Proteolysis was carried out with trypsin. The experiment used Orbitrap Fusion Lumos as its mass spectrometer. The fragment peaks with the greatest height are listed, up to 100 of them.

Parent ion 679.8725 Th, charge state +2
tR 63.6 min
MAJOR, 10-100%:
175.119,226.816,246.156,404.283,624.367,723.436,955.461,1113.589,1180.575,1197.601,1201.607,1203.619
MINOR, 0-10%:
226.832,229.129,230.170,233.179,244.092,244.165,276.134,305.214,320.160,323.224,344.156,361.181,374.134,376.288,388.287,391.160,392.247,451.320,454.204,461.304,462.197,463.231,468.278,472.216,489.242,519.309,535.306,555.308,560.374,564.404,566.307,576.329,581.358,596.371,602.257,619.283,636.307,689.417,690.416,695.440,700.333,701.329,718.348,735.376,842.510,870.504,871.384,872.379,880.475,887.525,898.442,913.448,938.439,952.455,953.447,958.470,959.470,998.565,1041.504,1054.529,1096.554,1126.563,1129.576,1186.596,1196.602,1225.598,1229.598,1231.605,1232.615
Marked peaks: 175.119 is y1 +R; 246.156 is y2 +A; 361.181 is y3 +D; 489.242 is y4 +Q; 636.307 is y5 +F; 735.376 is y6 +V; 898.442 is y7 +Y; 955.461 is y8 +G; 404.283 is b1 +(tmtpro)-V; 461.304 is b2 +G; 624.367 is b3 +Y; 723.436 is b4 +V; 870.504 is b5 +F; 998.565 is b6 +Q; 1113.589 is b7 +D; 229.129 is y2-NH3; 344.156 is y3-NH3; 472.216 is y4-NH3; 619.283 is y5-NH3; 718.348 is y6-NH3; 938.439 is y8-NH3; 1096.554 is b7-NH3; 376.288 is a1; 596.371 is a3; 695.440 is a4; 842.510 is a5; 244.092 is int(QD); 276.134 is int(FQ); 320.160 is int(GYV); 391.160 is int(FQD); 462.197 is int(FQDA); 305.214 is cleaved tag
Likeliest peptide: (tmtpro)-VGYVFQDAR, probability 99%
Modified residues: a TMTpro tag on the N-terminus
Chemical formula: C56[13C]7H96N14[15N]2O17
Calculated monoisotopic mass: 1357.7315 Da
Mass error: -0.8 ppm
Intensity explained: 48%
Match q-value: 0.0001
Neutral mass: 1357.730 Da